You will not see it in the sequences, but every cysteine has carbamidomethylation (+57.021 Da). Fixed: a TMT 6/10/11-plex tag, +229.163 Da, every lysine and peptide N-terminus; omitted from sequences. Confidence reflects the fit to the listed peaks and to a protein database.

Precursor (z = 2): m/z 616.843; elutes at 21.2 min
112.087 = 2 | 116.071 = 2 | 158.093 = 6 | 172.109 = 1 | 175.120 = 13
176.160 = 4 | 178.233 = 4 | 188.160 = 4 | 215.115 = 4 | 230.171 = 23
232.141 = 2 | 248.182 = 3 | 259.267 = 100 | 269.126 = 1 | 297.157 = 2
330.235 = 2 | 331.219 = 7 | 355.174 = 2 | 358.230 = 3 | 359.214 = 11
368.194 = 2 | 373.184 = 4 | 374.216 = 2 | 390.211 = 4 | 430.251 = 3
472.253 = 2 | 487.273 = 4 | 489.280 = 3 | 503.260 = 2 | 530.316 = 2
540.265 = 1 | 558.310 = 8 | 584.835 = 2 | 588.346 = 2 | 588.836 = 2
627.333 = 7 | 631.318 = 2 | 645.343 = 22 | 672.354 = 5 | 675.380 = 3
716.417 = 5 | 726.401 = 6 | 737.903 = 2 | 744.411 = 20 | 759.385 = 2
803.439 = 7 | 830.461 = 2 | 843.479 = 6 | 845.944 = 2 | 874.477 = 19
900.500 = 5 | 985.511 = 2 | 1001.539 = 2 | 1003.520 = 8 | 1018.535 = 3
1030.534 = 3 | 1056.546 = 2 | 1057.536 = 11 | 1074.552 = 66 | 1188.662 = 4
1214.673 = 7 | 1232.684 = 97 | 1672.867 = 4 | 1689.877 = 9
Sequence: EAGASVVGTGR
Certainty: 99%
Other contenders: none in contention
Molecular formula: C48[13C]4H90N15[15N]O18
Explained intensity: 52%
From protein: Bifunctional malic/malolactic enzyme (ytsJ, O34962)
Protein positions: 298-308
Observed mass: 1231.671 Da
Order taken from the database: none
Assigned peaks:
112.087,immonium R-NH3
158.093,y1-NH3
175.120,y1
215.115,y2-NH3
230.171,whole tag
232.141,y2
331.219,a1
359.214,b1
373.184,y4-NH3
390.211,y4
430.251,b2
472.253,y5-NH3
487.273,b3
489.280,y5
530.316,a4
558.310,b4
588.346,y6
627.333,b5-H2O
645.343,b5
675.380,y7
716.417,a6
726.401,b6-H2O
744.411,b6
803.439,y9
843.479,b7
874.477,y10
900.500,b8
1232.684,prec
Likely co-fragmented peptide: QAQDSVKEEAQR/3 at m/z 616.34, with y3 374.216, y4 503.260, b4 672.354, b5 759.385

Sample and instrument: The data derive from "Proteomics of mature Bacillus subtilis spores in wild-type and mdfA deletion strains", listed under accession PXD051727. Organism of origin: Bacillus subtilis PY79. Sample conditions: strain: PY79; material: mature spores; extract: high pH reversed-phase peptide fraction; fraction: 1. Digested with trypsin. The spectra were recorded on Orbitrap Fusion.